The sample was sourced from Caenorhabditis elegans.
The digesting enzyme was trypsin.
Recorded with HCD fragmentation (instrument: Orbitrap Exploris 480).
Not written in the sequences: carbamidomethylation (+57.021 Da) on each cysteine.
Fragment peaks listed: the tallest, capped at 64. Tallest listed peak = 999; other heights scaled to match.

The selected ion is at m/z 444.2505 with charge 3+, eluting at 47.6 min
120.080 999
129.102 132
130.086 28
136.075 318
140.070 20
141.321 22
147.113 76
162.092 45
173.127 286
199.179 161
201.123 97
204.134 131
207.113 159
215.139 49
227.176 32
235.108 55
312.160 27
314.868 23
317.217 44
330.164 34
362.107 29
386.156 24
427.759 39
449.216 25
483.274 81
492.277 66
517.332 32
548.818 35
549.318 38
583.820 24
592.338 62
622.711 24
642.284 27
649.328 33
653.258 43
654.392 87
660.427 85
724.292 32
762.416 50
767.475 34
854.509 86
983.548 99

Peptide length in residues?
Peptide length = 12 residues.

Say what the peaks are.
147.113 → y1 +K
204.134 → y2 +G
317.217 → y3 +I
517.332 → y5 +SI
654.392 → y6 +H
767.475 → y7 +I
854.509 → y8 +S
427.759 → y8++
983.548 → y9 +E
492.277 → y9++
548.818 → y10++ +I
592.338 → y11++ +S
235.108 → b2 +FS
129.102 → y1-H2O
130.086 → y1-NH3
483.274 → y9-H2O++
583.820 → b11-H2O++
207.113 → a2
173.127 → int(SI-CO)
199.179 → int(II-CO)
201.123 → int(SI)
227.176 → int(II)
330.164 → int(SIE)
120.080 → imm. F
549.318 → y10++ isotope

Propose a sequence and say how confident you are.
1) FSIESIHSIIGK - secure

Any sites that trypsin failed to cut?
The peptide contains none.

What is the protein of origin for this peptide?
PB1 domain-containing protein (hpo-35, Q93726), residues 483 to 494.

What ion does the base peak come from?
The peak at m/z 120.080 is assigned to imm. F, which represents the immonium ion of phenylalanine.

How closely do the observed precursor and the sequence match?
The error is +0.3 ppm relative to the theoretical m/z of 444.2504.